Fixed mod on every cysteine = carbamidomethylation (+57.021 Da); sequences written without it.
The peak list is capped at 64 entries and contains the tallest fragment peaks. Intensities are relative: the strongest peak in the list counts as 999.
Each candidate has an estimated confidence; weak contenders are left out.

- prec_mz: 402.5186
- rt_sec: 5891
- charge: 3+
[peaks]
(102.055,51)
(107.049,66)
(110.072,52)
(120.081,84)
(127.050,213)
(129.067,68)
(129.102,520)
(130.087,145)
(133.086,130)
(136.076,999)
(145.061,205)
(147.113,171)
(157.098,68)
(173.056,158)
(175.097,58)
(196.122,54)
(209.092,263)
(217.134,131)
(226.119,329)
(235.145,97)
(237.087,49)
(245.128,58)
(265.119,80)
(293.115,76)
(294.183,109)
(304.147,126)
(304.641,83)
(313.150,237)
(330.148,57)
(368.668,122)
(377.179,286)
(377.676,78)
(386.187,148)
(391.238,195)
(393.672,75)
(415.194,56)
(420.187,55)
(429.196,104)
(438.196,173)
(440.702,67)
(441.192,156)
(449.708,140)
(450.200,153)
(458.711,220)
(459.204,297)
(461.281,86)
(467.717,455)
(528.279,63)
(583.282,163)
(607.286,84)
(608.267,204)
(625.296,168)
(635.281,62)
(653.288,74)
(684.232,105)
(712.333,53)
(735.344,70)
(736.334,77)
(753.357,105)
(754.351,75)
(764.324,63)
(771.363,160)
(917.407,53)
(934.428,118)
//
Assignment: DGVYENIPFK with an aluminium ion in place of three protons (+23.958 Da); the site is not settled (fairly confident, 90%)
Source protein: Cytochrome c oxidase subunit 8, mitochondrial (COX8, P04039)
Location: 32-41
Organism: Saccharomyces cerevisiae
Interpreted peaks: imm(F) at 120.081, y1-H2O at 129.102, y1-NH3 at 130.087, imm(Y) at 136.076, a2 at 145.061, y1 at 147.113, internal-GV at 157.098, b2 at 173.056, y3++ at 196.122, internal-PF-CO at 217.134, internal-PF at 245.128, y2 at 294.183, y6-H2O++ at 377.179, y6-NH3++ at 377.676, y6++ at 386.187, y3 at 391.238, y7-H2O++ at 458.711, y7-NH3++ at 459.204, y7++ at 467.717, b6-H2O at 684.232, y6-H2O at 753.357, y6 at 771.363, y7-NH3 at 917.407, y7 at 934.428

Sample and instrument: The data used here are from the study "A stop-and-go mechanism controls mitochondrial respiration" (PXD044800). Origin (species): Saccharomyces cerevisiae. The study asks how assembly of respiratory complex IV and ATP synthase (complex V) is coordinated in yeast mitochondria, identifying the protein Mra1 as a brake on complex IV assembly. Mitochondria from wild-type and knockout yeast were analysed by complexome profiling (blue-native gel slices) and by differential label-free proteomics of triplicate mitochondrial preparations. Experimental condition: material: mitochondria. The digest was prepared with trypsin. Note that the instrument was Orbitrap Exploris 480.